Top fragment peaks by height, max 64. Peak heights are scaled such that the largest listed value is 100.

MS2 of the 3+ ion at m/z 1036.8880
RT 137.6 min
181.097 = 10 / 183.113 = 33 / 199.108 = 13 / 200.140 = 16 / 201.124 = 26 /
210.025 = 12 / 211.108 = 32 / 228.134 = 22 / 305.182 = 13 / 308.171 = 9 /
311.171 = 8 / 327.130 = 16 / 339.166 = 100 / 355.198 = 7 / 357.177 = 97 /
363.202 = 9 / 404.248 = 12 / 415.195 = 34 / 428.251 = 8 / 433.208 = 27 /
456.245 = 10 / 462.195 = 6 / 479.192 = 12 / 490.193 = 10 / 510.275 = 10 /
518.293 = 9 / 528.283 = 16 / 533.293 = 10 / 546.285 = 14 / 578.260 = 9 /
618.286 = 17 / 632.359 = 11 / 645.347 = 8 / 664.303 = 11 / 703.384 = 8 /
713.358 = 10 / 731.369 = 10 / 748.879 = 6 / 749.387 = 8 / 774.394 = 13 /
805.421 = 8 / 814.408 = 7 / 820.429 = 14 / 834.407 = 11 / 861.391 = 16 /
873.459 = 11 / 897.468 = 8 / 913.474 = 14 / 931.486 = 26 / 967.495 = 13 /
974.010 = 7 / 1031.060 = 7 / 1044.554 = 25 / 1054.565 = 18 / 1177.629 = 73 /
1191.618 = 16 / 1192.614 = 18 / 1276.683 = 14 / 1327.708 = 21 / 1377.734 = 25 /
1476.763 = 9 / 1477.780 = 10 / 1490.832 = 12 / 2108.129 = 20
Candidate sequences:
- EVQVPTFSIPNDYKLTVPLFGMVEVSAK | very likely, 90%
Precursor error: +5.4 ppm | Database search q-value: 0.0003 | Protein: Apolipoprotein B-100 (LOC106571178, A0A1S3M854) | Protein's organism: Salmo salar | Precursor neutral mass: 3107.642 Da
Peak assignments: 181.10 is internal PT-H2O | 199.11 is internal PT | 200.14 is y2-H2O | 201.12 is a2 | 211.11 is b2-H2O | 228.13 is internal VQ | 305.18 is y3 | 308.17 is y6-NH3++ | 327.13 is internal PND | 339.17 is b3-H2O | 357.18 is b3 | 404.25 is y4 | 428.25 is a4 | 433.21 is internal PTFS | 456.25 is b4 | 490.19 is internal PNDY | 533.29 is y5 | 618.29 is internal PNDYK | 632.36 is y6 | 645.35 is internal PLFGMV | 731.37 is internal PNDYKL | 820.43 is y8 | 967.50 is y9 | 1054.57 is y19++ | 1177.63 is y11 | 1276.68 is y12 | 1377.73 is y13 | 1490.83 is y14 | 2108.13 is y19

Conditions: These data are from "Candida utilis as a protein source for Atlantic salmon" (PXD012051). Species: Salmo salar. Conditions of this sample: material: blood plasma. Proteins were cut into peptides with trypsin. Recorded on Q Exactive.